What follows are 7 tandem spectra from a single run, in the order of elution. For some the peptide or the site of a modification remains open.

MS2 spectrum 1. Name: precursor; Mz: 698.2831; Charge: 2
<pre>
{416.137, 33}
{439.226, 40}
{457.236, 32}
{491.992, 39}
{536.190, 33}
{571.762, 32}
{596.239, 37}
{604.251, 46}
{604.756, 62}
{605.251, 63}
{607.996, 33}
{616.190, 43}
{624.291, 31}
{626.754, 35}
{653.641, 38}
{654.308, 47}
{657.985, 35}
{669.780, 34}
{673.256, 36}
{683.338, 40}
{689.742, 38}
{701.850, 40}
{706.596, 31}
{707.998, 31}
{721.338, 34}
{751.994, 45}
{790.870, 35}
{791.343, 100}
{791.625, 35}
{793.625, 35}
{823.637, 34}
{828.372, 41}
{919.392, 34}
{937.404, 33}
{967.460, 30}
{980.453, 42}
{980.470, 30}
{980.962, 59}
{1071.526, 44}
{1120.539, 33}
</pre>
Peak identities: y10++ at 604.25; y10++ isotope at 604.76; y11++ at 669.78; y6+ at 791.34; y7+ at 919.39
Putative peptide: GMC(+57.02)GAQC(+57.02)ENNVR
Assignment confidence: leaning, 70%

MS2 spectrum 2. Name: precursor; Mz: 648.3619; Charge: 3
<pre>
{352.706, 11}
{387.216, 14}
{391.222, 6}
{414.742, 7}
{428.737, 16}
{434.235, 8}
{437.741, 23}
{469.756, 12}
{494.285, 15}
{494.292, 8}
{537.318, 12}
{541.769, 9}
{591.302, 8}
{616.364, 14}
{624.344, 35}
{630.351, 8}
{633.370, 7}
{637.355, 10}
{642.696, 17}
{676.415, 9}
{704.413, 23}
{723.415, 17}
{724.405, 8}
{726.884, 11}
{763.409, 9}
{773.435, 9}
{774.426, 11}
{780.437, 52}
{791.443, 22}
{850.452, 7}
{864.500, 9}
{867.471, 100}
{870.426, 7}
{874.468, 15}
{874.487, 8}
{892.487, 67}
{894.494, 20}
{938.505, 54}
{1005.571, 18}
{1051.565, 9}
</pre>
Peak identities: y8++ at 434.24; y9++ at 469.76; y4+ at 537.32; y5+ at 624.34; b5+ at 633.37; y6+ at 723.42; y7-NH3+ at 763.41; y7+ at 780.44; b7+ at 791.44; y8-NH3+ at 850.45; y8+ at 867.47; b8-H2O+ at 874.47; b8+ at 892.49; y9+ at 938.51; b9+ at 1005.57
Putative peptide: (+43.01)-LLIYSASTLASGVSSRFK
Assignment confidence: fairly confident, 85%
PTMs: carbamylation on the N-terminus
Calculated mass: 1942.0524 Da
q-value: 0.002

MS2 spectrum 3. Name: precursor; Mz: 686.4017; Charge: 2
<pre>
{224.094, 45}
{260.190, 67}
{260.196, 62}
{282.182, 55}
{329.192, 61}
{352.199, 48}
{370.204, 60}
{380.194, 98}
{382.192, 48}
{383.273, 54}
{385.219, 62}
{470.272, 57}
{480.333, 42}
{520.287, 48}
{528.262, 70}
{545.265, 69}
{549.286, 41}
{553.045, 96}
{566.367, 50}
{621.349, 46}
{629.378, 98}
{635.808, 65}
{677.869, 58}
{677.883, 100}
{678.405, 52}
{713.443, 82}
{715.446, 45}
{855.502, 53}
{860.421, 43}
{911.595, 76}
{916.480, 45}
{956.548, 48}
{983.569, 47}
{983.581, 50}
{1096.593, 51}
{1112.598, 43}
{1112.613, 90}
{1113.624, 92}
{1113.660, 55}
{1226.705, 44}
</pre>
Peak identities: y2+ at 260.20; b3+ at 383.27; b4+ at 480.33; prec-NH3++ at 677.88; b7+ at 855.50; b8+ at 983.57; b9+ at 1112.61; b9+ isotope at 1113.62
Putative peptide: RLIPVFEQELK
Assignment confidence: confident, 98%
PTMs: none
Calculated mass: 1370.7922 Da
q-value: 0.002
Species: Candidatus Lokiarchaeum

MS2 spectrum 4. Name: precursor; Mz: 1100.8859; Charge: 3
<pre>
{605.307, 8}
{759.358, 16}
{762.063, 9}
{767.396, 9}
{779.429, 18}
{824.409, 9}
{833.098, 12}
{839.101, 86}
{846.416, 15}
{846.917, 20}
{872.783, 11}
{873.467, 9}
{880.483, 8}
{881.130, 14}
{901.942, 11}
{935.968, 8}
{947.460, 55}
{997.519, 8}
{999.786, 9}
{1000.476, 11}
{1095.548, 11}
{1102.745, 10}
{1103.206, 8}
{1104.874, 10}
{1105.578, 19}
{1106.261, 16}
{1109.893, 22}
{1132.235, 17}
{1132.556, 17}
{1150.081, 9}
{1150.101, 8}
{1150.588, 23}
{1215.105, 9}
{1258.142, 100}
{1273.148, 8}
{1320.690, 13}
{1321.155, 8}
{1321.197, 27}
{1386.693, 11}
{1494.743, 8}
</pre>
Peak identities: no ion series assigned
Putative peptide: no confident match

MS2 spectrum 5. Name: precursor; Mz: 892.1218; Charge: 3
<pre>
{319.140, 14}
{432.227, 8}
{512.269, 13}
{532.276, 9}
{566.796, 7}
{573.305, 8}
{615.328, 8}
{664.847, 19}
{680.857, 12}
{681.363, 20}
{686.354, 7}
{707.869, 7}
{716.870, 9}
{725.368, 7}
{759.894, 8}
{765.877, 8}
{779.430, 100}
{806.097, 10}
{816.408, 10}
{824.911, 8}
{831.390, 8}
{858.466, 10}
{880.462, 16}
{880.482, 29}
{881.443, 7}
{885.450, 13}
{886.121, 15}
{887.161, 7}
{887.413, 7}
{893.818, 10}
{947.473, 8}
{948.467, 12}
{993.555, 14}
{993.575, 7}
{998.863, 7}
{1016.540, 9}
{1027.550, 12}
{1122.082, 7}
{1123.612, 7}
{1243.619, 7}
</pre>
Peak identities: y8-NH3++ at 432.23; y4+ at 512.27; b5-H2O+ at 532.28; b10++ at 566.80; b12++ at 680.86; b12++ isotope at 681.36; b13-NH3++ at 707.87; b14++ at 759.89; y7+ at 779.43; y8+ at 880.48; prec-H2O+++ at 886.12; b17++ at 948.47; y9+ at 1027.55; y11+ at 1243.62
Putative peptide: TFTVTEKPEVIDASEFTPAVTTYK
Assignment confidence: tentative, 40%

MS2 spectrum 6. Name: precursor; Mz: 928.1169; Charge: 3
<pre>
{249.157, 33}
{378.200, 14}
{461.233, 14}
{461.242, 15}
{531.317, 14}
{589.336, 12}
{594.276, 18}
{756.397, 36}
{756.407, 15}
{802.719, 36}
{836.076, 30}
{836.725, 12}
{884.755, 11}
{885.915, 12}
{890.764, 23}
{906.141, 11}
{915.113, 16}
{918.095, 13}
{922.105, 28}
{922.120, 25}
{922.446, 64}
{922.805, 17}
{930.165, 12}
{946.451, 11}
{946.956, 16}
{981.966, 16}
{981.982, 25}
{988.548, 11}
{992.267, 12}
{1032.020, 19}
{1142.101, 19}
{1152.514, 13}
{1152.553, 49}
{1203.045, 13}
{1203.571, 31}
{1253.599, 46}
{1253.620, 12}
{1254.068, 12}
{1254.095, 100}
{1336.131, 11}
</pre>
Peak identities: a2+ at 249.16; b3+ at 378.20; b4-H2O+ at 461.24; prec-NH3+++ at 922.45; y16++ at 946.45; y16++ isotope at 946.96; y17++ at 981.97; b11-NH3+ at 1152.51; y21++ at 1152.55; y23++ at 1253.60; y23++ isotope at 1254.10
Putative peptide: IYTTNGAVADYFSTYGVTDISN(+0.98)PRR
Assignment confidence: doubtful, 30%

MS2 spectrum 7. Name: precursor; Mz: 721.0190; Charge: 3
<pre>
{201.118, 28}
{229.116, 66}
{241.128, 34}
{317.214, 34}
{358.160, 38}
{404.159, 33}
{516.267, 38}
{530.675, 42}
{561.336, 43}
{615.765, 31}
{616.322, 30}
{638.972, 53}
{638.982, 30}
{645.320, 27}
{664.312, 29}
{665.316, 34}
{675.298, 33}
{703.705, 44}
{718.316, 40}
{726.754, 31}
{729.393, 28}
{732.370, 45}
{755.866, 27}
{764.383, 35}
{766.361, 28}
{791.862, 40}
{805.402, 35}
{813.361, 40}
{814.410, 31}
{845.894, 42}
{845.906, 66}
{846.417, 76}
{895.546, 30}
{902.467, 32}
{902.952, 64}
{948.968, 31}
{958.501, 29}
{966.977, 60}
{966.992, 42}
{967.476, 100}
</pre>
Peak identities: b2+ at 229.12; y3+ at 317.21; b3+ at 358.16; y5+ at 561.34; y11++ at 664.31; y13-CH4SO++ at 732.37; y13-NH3++ at 755.87; y13++ at 764.38; b13-H2O++ at 791.86; y14++ at 845.91; y15++ at 902.47; y8+ at 958.50; y16++ at 966.98; y16++ isotope at 967.48
Putative peptide: DIELYSLCEHHM(+15.99)LPFIGK
Assignment confidence: fairly confident, 85%
PTMs: oxidation on M12
Calculated mass: 2160.0384 Da
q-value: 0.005
Species: Candidatus Lokiarchaeum

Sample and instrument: The sample was obtained from Candidatus Lokiarchaeum ossiferum. Sample conditions: material: formaldehyde-crosslinked cell lysate; treatment: anti-Lokiactin antibody pull-down; extract: immunoprecipitation, on-bead digest. Digested with trypsin. What were the spectra measured on? timsTOF HT.